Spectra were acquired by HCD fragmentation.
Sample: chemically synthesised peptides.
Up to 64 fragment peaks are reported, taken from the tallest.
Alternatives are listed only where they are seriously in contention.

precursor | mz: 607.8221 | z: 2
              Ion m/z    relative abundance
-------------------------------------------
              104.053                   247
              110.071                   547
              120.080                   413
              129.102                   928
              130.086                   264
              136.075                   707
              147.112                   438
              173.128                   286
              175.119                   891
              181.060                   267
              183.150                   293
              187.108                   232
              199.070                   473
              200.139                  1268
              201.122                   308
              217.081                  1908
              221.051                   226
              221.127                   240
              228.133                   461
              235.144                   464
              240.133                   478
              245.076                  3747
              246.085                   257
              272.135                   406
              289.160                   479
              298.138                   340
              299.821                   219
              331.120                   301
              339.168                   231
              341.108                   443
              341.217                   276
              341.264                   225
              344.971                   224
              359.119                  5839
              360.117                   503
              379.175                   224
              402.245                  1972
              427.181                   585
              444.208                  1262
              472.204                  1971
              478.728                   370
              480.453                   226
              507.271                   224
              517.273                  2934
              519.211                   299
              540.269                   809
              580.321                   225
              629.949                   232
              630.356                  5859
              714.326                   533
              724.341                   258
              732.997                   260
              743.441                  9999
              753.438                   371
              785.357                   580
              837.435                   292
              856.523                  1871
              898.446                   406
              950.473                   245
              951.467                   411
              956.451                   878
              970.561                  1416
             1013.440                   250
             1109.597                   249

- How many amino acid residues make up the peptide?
  10 residues.

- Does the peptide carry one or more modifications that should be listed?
  No, none to report.

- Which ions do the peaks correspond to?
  {"y6": 743.441, "y5": 630.356, "b3": 359.119, "b2": 245.076, "y4": 517.273, "y3": 402.245, "b4": 472.204, "a2": 217.081, "y7": 856.523, "y8": 970.561, "int NI-CO": 200.139, "a4": 444.208, "y1": 175.119, "y2": 289.160, "int NI": 228.133, "b3-H2O": 341.108, "y2-NH3": 272.135, "a3": 331.120, "int NIL": 341.217}

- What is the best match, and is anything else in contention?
  DENILIDLNR [secure]

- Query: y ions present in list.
  y1, y2, y3, y4, y5, y6, y7 and y8.

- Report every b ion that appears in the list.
  b2, b3 and b4.

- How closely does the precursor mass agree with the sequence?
  The calculated m/z is 607.8224, so the error is -0.5 ppm.

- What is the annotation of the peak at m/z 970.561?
  mz=970.561; ion=y8; description=the last 8 residues (NILIDLNR), charge 1+